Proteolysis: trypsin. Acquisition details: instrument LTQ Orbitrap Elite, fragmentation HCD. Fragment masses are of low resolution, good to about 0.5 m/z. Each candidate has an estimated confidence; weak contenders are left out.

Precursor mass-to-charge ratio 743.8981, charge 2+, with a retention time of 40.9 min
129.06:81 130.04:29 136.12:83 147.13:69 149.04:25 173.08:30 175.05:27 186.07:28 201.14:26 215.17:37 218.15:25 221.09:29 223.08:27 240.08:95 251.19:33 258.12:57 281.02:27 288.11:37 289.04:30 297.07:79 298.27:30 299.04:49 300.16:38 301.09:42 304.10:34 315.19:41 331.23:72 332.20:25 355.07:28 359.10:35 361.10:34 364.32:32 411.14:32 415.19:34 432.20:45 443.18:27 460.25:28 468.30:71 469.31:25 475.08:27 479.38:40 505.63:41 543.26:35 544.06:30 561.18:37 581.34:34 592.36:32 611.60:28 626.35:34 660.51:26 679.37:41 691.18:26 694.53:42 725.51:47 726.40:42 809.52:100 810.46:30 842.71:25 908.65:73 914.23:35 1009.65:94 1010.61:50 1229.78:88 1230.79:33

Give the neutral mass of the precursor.
Take the m/z, subtract 1.00728, multiply what remains by 2, and you get 1485.782 Da.

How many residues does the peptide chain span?
The peptide is 13 residues long.

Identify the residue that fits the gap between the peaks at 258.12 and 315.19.
The difference is 57.07, which corresponds to glycine (G), residue mass 57.02.

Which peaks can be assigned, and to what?
147.13 -> y1 +K, 218.15 -> y2 +A, 331.23 -> y3 +L, 468.30 -> y4 +H, 581.34 -> y5 +L, 694.53 -> y6 +I, 809.52 -> y7 +D, 908.65 -> y8 +V, 1009.65 -> y9 +T, 505.63 -> y9++, 1229.78 -> y11 +GY, 679.37 -> y12++ +Q, 258.12 -> b2 +EQ, 315.19 -> b3 +G, 201.14 -> y2-NH3, 460.25 -> b4-H2O, 136.12 -> imm. Y, 469.31 -> y4 iso1, 810.46 -> y7 iso1, 1010.61 -> y9 iso1, 1230.79 -> y11 iso1

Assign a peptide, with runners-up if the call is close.
#1 EQGYTVDILHLAK: firm, 99%

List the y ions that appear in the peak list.
y1, y2, y3, y4, y5, y6, y7, y8, y9, y11 and y12.